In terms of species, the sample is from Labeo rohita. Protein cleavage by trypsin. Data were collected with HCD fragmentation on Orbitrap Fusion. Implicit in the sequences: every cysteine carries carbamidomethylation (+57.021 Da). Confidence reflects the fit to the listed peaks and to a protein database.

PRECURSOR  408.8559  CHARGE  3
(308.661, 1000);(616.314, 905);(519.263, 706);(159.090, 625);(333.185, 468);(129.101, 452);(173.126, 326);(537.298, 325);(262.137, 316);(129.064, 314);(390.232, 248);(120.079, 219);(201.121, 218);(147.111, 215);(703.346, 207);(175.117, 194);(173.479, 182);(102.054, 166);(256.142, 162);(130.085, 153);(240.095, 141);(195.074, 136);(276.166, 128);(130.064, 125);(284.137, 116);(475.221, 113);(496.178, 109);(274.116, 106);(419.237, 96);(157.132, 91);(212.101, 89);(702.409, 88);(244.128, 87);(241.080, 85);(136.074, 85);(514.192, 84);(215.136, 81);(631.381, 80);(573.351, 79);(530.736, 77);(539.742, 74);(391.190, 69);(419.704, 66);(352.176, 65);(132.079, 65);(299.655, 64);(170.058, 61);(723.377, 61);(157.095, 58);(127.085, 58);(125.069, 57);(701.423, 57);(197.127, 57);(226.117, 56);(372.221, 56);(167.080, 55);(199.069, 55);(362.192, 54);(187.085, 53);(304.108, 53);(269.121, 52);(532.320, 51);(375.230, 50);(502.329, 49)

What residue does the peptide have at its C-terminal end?
Lysine, i.e. K.

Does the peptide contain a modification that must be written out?
No, there is none to report.

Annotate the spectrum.
y1 147.11, y2 262.14, y3 390.23, y4 537.30, y5 723.38, y5++ 362.19, y6++ 419.70, y1-H2O 129.10, y1-NH3 130.09, y2-H2O 244.13, y3-H2O 372.22, y7-H2O++ 475.22, y8-NH3++ 539.74, b2-H2O 240.10, b2-NH3 241.08, a1 102.05, immonium F 120.08, immonium W 159.09

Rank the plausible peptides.
EQEDWFKDK
Est. probability: 0.99
Alternatives: none

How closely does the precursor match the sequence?
Error 0.0 ppm vs. calculated m/z 408.8559.

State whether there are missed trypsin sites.
n = 1; after K7.

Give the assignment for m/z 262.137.
m/z 262.137 is labelled y2, which refers to the last 2 residues (DK), charge 1+.